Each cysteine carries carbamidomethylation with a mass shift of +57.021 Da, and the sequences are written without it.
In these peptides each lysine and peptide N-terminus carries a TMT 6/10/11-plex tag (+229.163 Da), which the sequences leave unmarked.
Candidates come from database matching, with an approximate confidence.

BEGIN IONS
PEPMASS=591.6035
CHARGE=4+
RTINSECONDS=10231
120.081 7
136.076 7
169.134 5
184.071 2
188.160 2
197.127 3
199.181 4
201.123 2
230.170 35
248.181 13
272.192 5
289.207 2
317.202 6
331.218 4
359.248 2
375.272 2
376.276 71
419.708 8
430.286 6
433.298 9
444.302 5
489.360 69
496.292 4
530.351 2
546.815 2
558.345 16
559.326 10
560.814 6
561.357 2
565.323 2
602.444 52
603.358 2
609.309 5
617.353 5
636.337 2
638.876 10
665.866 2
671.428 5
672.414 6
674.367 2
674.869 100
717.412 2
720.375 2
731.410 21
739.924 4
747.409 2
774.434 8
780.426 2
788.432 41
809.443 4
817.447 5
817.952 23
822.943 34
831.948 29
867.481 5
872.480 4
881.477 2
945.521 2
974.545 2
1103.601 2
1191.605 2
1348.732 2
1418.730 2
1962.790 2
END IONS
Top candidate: SLELYRELDLNSVLLK, near certain, 99%
Modified residues: only the fixed ones; Chemical formula: C102[13C]8H185N23[15N]2O31; Bonds covered: 14 of 15; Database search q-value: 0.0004; Protein match: Ribonuclease T2 (RNASET2, O00584); Organism: Homo sapiens; Neutral mass: 2362.385 Da; Order not shown by the fragments: Y5-R6
Annotation: 136.076 immonium Y | 230.170 tag ion | 289.207 a1 | 317.202 b1 | 359.248 y1-NH3 | 376.276 y1 | 430.286 b2 | 489.360 y2 | 496.292 b6++ | 559.326 b3 | 560.814 b7++ | 602.444 y3 | 617.353 b8++ | 665.866 b9-H2O++ | 672.414 b4 | 674.869 b9++ | 731.410 b10++ | 788.432 b11++ | 822.943 b12-H2O++ | 831.948 b12++ | 872.480 b13-H2O++ | 881.477 b13++ | 974.545 b6-NH3 | 1103.601 b7-NH3 | 1348.732 b9

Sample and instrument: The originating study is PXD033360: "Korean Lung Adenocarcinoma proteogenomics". Sample species: Homo sapiens. The sample: material: lung tissue; clinical group: never-smoker lung adenocarcinoma without EGFR or ALK alteration; extract: tryptic peptides, high-pH reversed-phase fraction, global proteome; fraction: 14. The sample was digested using trypsin. The instrument in this experiment was Q Exactive; ions were fragmented by HCD.